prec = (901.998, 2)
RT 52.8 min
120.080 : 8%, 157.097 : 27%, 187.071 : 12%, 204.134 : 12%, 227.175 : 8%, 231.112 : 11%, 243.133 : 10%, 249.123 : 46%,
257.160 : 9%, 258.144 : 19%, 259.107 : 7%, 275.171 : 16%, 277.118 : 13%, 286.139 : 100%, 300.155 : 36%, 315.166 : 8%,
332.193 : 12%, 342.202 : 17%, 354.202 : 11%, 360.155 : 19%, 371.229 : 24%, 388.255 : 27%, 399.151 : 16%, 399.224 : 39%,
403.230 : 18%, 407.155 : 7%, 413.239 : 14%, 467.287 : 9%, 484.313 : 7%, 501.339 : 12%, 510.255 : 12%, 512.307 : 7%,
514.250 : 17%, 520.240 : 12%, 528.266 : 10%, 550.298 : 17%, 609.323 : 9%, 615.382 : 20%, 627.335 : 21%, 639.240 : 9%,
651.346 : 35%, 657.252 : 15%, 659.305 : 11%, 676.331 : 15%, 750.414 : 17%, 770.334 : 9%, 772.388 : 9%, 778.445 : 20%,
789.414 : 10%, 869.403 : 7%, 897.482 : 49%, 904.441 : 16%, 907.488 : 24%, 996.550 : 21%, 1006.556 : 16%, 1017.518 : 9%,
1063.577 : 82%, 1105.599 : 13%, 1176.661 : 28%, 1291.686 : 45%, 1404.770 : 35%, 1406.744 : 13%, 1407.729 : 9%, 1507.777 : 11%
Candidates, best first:
1. VGEILDLGVEYNIIQK, 99%
Modified residues: none
Chemical formula: C82H135N19O26
Cleavages seen: 13 of 15
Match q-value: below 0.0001
Species: Prevotella intermedia
Measured neutral mass: 1801.981 Da
Fragment matches:
120.080 : 8% "unknown", 157.097 : 27% "b2", 187.071 : 12% "int GE", 204.134 : 12% "unknown", 227.175 : 8% "int IL", 231.112 : 11% "unknown", 243.133 : 10% "int EI", 249.123 : 46% "unknown",
257.160 : 9% "y2-H2O", 258.144 : 19% "a3", 259.107 : 7% "unknown", 275.171 : 16% "y2", 277.118 : 13% "unknown", 286.139 : 100% "b3", 300.155 : 36% "int GEI", 315.166 : 8% "unknown",
332.193 : 12% "unknown", 342.202 : 17% "int ILD", 354.202 : 11% "unknown", 360.155 : 19% "unknown", 371.229 : 24% "y3-NH3", 388.255 : 27% "y3", 399.151 : 16% "unknown", 399.224 : 39% "b4",
403.230 : 18% "unknown", 407.155 : 7% "int EYN", 413.239 : 14% "int GEIL", 467.287 : 9% "unknown", 484.313 : 7% "y4-NH3", 501.339 : 12% "y4", 510.255 : 12% "unknown", 512.307 : 7% "b5",
514.250 : 17% "unknown", 520.240 : 12% "int EYNI", 528.266 : 10% "unknown", 550.298 : 17% "unknown", 609.323 : 9% "b6-H2O", 615.382 : 20% "y5", 627.335 : 21% "b6", 639.240 : 9% "unknown",
651.346 : 35% "unknown", 657.252 : 15% "unknown", 659.305 : 11% "unknown", 676.331 : 15% "unknown", 750.414 : 17% "unknown", 770.334 : 9% "unknown", 772.388 : 9% "unknown", 778.445 : 20% "y6",
789.414 : 10% "unknown", 869.403 : 7% "unknown", 897.482 : 49% "unknown", 904.441 : 16% "unknown", 907.488 : 24% "y7", 996.550 : 21% "unknown", 1006.556 : 16% "y8", 1017.518 : 9% "unknown",
1063.577 : 82% "y9", 1105.599 : 13% "unknown", 1176.661 : 28% "y10", 1291.686 : 45% "y11", 1404.770 : 35% "y12", 1406.744 : 13% "unknown", 1407.729 : 9% "unknown", 1507.777 : 11% "unknown"

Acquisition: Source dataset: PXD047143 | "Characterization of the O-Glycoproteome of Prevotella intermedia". The sample under study is from Prevotella intermedia ATCC 25611 = DSM 20706. The digest was prepared with trypsin. Data acquired on Orbitrap Fusion Lumos.